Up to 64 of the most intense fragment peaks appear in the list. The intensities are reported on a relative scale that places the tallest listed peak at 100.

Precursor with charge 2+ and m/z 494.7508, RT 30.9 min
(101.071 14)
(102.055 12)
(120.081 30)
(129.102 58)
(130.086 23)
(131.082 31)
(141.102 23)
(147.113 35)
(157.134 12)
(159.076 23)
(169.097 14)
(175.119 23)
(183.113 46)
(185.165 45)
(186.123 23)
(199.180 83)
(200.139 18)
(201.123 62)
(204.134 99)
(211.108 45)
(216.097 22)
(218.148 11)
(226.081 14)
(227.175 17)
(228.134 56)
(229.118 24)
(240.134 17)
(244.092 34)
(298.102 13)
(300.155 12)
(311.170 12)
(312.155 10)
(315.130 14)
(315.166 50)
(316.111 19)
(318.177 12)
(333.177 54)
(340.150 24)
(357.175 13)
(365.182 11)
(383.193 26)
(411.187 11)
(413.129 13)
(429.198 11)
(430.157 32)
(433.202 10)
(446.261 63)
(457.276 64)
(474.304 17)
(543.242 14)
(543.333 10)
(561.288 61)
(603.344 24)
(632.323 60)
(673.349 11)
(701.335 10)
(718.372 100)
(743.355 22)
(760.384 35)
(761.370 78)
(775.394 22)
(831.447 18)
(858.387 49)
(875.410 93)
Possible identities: {"INEADLEGK": 0.99}
Modifications: none
Molecular formula: C41H69N11O17
Calculated monoisotopic mass: 987.4873 Da
Error: -0.2 ppm
Explained intensity: 61%
Backbone bonds with an ion: 8 of 8
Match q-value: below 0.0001
Species: Drosophila melanogaster
Stretches of unproven order: none
Annotated peaks: 147.11: y1, 204.13: y2, 333.18: y3, 446.26: y4, 561.29: y5, 632.32: y6, 761.37: y7, 875.41: y8, 228.13: b2, 357.18: b3, 543.24: b5, 129.10: y1-H2O, 130.09: y1-NH3, 186.12: y2-H2O, 315.17: y3-H2O, 743.36: y7-H2O, 858.39: y8-NH3, 429.20: y8-H2O^2, 211.11: b2-NH3, 340.15: b3-NH3, 411.19: b4-NH3, 200.14: a2, 201.12: DL-CO internal, 216.10: NE-CO internal, 226.08: NE-H2O internal, 229.12: DL internal, 244.09: NE internal, 298.10: EAD-H2O internal, 300.16: ADL internal, 315.13: NEA internal, 316.11: EAD internal, 430.16: NEAD internal, 102.06: E immonium

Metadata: The sample was obtained from Drosophila melanogaster. Digest: trypsin. Mass spectrometer: Q Exactive. Fragmentation method: HCD.